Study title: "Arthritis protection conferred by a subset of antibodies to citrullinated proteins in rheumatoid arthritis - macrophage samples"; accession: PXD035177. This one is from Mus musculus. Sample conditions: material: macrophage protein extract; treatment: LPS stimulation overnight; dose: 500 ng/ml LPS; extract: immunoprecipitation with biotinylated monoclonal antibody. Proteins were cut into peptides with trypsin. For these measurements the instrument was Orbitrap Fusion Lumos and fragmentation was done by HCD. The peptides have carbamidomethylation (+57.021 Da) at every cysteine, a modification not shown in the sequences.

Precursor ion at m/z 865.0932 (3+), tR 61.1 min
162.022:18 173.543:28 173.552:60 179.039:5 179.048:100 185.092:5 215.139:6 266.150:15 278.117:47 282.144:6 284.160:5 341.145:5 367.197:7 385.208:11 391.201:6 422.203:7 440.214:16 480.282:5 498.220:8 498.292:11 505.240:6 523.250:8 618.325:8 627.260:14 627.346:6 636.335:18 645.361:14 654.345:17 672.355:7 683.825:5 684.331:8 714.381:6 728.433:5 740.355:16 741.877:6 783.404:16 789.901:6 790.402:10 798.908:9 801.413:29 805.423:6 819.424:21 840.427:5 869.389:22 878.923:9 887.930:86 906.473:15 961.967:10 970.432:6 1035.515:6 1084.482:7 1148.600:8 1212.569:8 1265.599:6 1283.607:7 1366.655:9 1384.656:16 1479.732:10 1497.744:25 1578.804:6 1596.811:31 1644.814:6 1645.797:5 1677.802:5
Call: SSPSVTLFPPSSEELETNKATLVC [90%]
Formula: C112H181N27O41S; Error: -2.0 ppm; Matched intensity: 52%; Neutral mass: 2592.258 Da
Matched peaks:
162.022 18 ?
173.543 28 ?
173.552 60 ?
179.039 5 ?
179.048 100 y1
185.092 5 SP internal
215.139 6 TL internal
266.150 15 PSV-H2O internal
278.117 47 y2
282.144 6 PPS internal
284.160 5 PSV internal
341.145 5 b4-H2O
367.197 7 ?
385.208 11 PSVT internal
391.201 6 y3
422.203 7 ?
440.214 16 b5-H2O
480.282 5 ?
498.220 8 PPSSE internal
498.292 11 PSVTL internal
505.240 6 ?
523.250 8 ?
618.325 8 ?
627.260 14 PPSSEE internal
627.346 6 ?
636.335 18 ?
645.361 14 PSVTLF internal
654.345 17 b7-H2O
672.355 7 b7
683.825 5 ?
684.331 8 ?
714.381 6 ?
728.433 5 ?
740.355 16 ?
741.877 6 ?
783.404 16 ?
789.901 6 ?
790.402 10 ?
798.908 9 ?
801.413 29 b8-H2O
805.423 6 y7
819.424 21 b8
840.427 5 ?
869.389 22 ?
878.923 9 y16-H2O(2+)
887.930 86 y16(2+)
906.473 15 y8
961.967 10 ?
970.432 6 ?
1035.515 6 y9
1084.482 7 ?
1148.600 8 y10
1212.569 8 ?
1265.599 6 ?
1283.607 7 ?
1366.655 9 ?
1384.656 16 ?
1479.732 10 ?
1497.744 25 ?
1578.804 6 ?
1596.811 31 ?
1644.814 6 ?
1645.797 5 ?
1677.802 5 y15